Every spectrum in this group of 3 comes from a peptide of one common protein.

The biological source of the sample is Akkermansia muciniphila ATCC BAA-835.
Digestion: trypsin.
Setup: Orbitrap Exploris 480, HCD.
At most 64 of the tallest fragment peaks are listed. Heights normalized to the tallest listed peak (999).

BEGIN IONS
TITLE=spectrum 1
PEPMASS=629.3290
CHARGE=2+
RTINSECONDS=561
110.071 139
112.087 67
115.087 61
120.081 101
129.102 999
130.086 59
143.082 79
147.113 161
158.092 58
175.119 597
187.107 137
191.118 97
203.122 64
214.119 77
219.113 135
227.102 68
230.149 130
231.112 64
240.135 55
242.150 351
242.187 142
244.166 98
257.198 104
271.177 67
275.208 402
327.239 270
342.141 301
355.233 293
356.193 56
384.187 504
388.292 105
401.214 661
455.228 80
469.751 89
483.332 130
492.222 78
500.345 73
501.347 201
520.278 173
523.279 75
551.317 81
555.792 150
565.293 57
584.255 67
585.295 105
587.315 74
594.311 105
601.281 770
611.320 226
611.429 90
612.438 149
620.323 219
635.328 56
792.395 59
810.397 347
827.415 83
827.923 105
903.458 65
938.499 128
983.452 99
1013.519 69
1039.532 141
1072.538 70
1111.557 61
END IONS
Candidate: FATKGSDFEKK
Match probability: 99%
Ion assignments:
  120.081 imm. F
  129.102 y1-18
  130.086 y1-17
  147.113 y1
  191.118 a2
  219.113 b2
  257.198 y2-18
  275.208 y2
  469.751 y8(2+)
  492.222 b9(2+)
  520.278 y9(2+)
  551.317 y4
  555.792 y10(2+)
  620.323 precursor-18(2+)
  792.395 y7-18
  810.397 y7
  938.499 y8
  983.452 b9
  1039.532 y9
  1111.557 b10

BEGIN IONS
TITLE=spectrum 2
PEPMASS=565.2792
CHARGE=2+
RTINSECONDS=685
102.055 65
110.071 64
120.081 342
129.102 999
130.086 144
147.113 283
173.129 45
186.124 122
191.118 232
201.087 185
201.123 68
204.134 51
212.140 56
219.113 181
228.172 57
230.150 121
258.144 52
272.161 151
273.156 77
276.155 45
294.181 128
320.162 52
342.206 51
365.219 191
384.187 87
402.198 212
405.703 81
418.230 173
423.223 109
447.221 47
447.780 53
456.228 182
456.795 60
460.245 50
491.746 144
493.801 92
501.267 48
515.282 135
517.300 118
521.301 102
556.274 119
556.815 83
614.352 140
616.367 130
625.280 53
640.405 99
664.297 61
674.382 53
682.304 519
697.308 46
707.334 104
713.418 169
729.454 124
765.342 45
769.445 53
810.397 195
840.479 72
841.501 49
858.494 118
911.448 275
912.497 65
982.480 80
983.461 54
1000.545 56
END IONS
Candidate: FATKGSDFEK
Match probability: 99%
Ion assignments:
  102.055 imm. E
  120.081 imm. F
  129.102 y1-18
  130.086 y1-17
  147.113 y1
  186.124 internal-KG
  191.118 a2
  212.140 internal-TK-18
  219.113 b2
  230.150 internal-TK
  258.144 y2-18
  276.155 y2
  320.162 b3
  405.703 y7(2+)
  423.223 y3
  447.221 y8-18(2+)
  456.228 y8(2+)
  491.746 y9(2+)
  556.274 precursor-18(2+)
  625.280 y5
  664.297 y6-18
  682.304 y6
  707.334 b7
  810.397 y7
  911.448 y8
  982.480 y9
  983.461 b9
Apparently also in the isolation window: SGKEIVVKAEA (2+), giving b3 273.156, b4 402.198, y4 418.230, b5 515.282, y5 517.300, b6 614.352, y6 616.367, b7 713.418, y7 729.454, y8 858.494

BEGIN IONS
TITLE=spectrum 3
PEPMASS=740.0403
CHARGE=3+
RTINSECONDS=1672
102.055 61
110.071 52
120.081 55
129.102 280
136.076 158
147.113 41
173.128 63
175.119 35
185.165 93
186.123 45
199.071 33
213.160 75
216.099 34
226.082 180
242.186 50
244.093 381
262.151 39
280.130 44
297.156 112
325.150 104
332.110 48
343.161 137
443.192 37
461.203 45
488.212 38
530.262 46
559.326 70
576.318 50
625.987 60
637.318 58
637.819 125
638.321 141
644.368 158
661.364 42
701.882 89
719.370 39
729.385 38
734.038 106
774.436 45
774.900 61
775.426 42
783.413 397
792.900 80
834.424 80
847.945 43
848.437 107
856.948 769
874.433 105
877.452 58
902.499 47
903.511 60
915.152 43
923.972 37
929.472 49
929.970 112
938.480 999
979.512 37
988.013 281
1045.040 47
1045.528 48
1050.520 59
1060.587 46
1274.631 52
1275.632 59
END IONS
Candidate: ENVYFYDRAPNLNRFATK
Match probability: 99%
Ion assignments:
  102.055 a1
  120.081 imm. F
  129.102 y1-18
  136.076 imm. Y
  147.113 y1
  216.099 a2
  226.082 b2-18
  244.093 b2
  325.150 b3-18
  343.161 b3
  488.212 b4-18
  625.987 y15(3+)
  644.368 y11(2+)
  701.882 y12(2+)
  734.038 precursor-18(3+)
  774.900 y13-17(2+)
  783.413 y13(2+)
  847.945 y14-18(2+)
  848.437 y14-17(2+)
  856.948 y14(2+)
  929.472 y15-18(2+)
  929.970 y15-17(2+)
  938.480 y15(2+)
  988.013 y16(2+)
  1045.040 y17(2+)
  1060.587 y9

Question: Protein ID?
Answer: Glycoside hydrolase family 31 (Amuc_1008, B2UQU9).

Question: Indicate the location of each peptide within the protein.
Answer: ENVYFYDRAPNLNRFATK (792-809), FATKGSDFEK (806-815), FATKGSDFEKK (806-816).

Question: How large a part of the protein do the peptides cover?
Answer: 25 of its 1311 residues (2%).